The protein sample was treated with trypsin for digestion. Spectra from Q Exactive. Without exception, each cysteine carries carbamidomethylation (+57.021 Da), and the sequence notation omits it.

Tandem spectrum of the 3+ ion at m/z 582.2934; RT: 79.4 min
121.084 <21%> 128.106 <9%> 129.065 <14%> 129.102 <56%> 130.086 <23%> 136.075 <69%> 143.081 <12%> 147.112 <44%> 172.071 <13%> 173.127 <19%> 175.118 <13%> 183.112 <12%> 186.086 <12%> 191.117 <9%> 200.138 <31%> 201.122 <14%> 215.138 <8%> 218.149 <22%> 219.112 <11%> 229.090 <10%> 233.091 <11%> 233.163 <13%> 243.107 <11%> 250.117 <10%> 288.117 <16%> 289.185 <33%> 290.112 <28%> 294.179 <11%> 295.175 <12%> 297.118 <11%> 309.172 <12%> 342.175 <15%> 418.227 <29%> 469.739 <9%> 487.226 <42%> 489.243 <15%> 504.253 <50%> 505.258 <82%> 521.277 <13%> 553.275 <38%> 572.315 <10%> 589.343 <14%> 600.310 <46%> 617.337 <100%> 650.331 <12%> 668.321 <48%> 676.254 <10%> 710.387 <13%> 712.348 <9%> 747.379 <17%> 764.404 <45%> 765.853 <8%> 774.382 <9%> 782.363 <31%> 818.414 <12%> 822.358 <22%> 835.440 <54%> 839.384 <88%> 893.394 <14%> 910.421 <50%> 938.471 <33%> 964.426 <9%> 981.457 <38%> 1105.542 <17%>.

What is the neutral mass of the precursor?
The m/z less the proton mass (1.00728), all multiplied by 3, is 1743.858 Da.

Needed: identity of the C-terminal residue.
K (lysine).

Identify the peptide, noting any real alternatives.
KFNNLFAAGNYSEAAK, almost certain, 99%

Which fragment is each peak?
147.112 (y1); 218.149 (y2); 289.185 (y3); 418.227 (y4); 505.258 (y5); 668.321 (y6); 782.363 (y7); 839.384 (y8); 910.421 (y9); 981.457 (y10); 504.253 (b4); 617.337 (b5); 309.172 (b5++); 764.404 (b6); 835.440 (b7); 129.102 (y1-H2O); 130.086 (y1-NH3); 200.138 (y2-H2O); 201.122 (y2-NH3); 822.358 (y8-NH3); 893.394 (y9-NH3); 964.426 (y10-NH3); 487.226 (b4-NH3); 600.310 (b5-NH3); 747.379 (b6-NH3); 818.414 (b7-NH3); 589.343 (a5); 129.065 (internal AG); 143.081 (internal AA); 172.071 (internal GN); 191.117 (internal FA-CO); 219.112 (internal FA); 229.090 (internal NN); 243.107 (internal AGN); 288.117 (internal SEA); 342.175 (internal NNL); 489.243 (internal FNNL); 136.075 (imm Y)

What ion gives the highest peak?
mz=617.337; ion=b5; description=the first 5 residues (KFNNL), charge 1+

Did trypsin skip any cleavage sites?
The missed-cleavage count is 1, with no cut after K1.

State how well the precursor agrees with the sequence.
Calculation gives m/z 582.2933, hence an error of +0.2 ppm.

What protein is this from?
Clathrin heavy chain (cltca, A0A671V0B5), residues 368 to 383.